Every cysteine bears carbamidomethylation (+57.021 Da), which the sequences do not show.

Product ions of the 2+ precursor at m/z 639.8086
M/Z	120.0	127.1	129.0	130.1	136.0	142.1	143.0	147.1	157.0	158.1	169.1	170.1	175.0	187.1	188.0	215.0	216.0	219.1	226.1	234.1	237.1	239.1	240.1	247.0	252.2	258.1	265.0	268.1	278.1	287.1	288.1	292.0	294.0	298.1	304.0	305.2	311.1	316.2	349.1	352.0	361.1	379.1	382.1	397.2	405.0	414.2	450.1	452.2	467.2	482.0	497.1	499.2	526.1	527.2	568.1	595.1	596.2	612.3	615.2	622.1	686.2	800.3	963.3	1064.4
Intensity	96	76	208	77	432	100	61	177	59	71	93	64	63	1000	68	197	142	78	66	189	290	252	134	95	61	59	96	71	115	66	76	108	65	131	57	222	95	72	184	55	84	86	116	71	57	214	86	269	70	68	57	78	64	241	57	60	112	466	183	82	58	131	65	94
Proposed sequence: DVTYNAYFASK (confidence 99%)
PTMs: none
Calculated mass: 1277.5928 Da
Precursor error: +7.7 ppm
Matched intensity: 42%
Bond coverage: 9 of 10
Residues whose order the peaks leave open: D1-V2
Fragment ions: 120.0 = imm F, 129.0 = y1-18, 136.0 = imm Y, 147.1 = y1, 187.1 = a2, 215.0 = b2, 234.1 = y2, 287.1 = y3-18, 298.1 = b3-18, 305.2 = y3, 316.2 = b3, 452.2 = y4, 615.2 = y5, 686.2 = y6, 800.3 = y7, 963.3 = y8, 1064.4 = y9

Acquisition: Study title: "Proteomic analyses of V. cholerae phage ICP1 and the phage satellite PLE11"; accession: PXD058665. The study's record names Vibrio cholerae O1 biovar El Tor str. N16961 and Vibrio phage ICP1_2006_E. The study asks whether the phage satellite PLE11 builds hybrid tails from its own and ICP1 phage tail proteins. Purified virions from ICP1 infection of PLE-negative Vibrio cholerae (ICP1 virions) and of PLE11-positive V. cholerae (PLE11 virions) were analysed by gel-based proteomics to find their structural protein composition. The sample: strain: ICP1_2006_Dha_E deltaCRISPR deltacas2-3; material: purified ICP1 virions; genotype: PLE-negative host; treatment: infection with ICP1_2006_Dha_E deltaCRISPR deltacas2-3 at MOI 2.5. The proteins underwent trypsin digestion. The fragmentation method was HCD, and the measurements were made on Orbitrap Fusion Lumos. MS2 resolution: low (0.5 m/z tolerance).